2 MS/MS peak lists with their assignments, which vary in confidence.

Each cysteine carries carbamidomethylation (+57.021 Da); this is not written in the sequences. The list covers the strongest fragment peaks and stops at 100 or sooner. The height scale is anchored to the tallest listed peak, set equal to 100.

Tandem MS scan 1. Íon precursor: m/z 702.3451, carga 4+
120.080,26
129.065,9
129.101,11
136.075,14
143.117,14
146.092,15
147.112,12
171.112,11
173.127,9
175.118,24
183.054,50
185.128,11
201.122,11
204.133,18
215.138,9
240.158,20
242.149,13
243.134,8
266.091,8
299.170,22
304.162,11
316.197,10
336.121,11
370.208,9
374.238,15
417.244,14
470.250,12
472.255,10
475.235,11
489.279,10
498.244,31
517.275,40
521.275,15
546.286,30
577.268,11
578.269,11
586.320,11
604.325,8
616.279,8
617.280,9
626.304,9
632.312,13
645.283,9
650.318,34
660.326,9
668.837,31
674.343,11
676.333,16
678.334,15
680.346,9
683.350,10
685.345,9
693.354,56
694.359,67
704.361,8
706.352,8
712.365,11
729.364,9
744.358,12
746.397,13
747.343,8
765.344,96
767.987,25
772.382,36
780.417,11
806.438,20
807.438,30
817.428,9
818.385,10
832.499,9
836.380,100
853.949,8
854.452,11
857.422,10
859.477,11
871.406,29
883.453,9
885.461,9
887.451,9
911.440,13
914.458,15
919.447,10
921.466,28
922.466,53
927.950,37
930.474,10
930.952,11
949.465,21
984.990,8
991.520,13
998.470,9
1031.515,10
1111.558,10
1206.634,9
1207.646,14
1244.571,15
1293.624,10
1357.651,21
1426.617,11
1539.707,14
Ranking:
1. GLEWM(ox)VSLYNNHLNGILADEM(ox)GLGK, probability 85%
Matched intensity: 26%
Order not shown by the fragments: G1-L2, E3-I16, G22-L23
Fragment assignments: 129.10 y1-H2O, 136.08 imm(Y), 143.12 a2, 147.11 y1, 171.11 b2, 204.13 y2, 374.24 y4, 475.24 y9^2+, 521.28 y5, 586.32 y6-CH4SO, 632.31 y6-H2O, 650.32 y6, 765.34 y7, 772.38 y8-CH4SO, 836.38 y8, 885.46 y9-CH4SO, 949.47 y9, 1031.52 b9-CH4SO

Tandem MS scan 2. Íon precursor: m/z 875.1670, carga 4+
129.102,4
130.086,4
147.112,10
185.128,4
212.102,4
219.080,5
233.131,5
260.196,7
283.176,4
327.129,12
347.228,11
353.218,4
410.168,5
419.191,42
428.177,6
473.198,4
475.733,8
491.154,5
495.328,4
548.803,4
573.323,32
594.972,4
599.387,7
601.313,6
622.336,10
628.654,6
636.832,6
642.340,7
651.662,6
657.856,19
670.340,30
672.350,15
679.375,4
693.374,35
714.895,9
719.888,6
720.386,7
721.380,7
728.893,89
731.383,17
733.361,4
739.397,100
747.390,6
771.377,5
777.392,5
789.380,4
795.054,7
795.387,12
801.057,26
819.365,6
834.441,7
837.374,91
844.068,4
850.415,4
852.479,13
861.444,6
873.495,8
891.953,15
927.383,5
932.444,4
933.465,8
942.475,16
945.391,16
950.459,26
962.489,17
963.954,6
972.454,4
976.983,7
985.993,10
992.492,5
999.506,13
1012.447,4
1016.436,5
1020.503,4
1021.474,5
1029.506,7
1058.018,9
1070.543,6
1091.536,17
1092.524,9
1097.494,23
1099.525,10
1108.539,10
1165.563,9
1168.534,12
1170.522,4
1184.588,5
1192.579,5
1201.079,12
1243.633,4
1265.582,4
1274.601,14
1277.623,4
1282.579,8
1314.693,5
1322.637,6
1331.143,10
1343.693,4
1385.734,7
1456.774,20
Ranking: no reliable match

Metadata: Material from Saccharomyces cerevisiae was analysed. The study examines how the AT-hook in the catalytic subunit Snf2 regulates yeast SWI/SNF chromatin remodeling activity. Here, purified yeast SWI/SNF bound to nucleosomes was chemically crosslinked and analysed by crosslinking mass spectrometry to map contacts of the AT-hook with the SnAC and ATPase domains and with histones. FLAG-purified SWI/SNF with 29N59 nucleosomes and Gal4-VP16, BS3 crosslinked, TCA precipitated, reduced, alkylated, trypsin digested, C18 desalted, strong cation exchange fractionated; LTQ Orbitrap Elite; pLink and Nexus crosslink search. Cleaved with trypsin. The fragmentation method was HCD, and the measurements were made on LTQ Orbitrap Elite.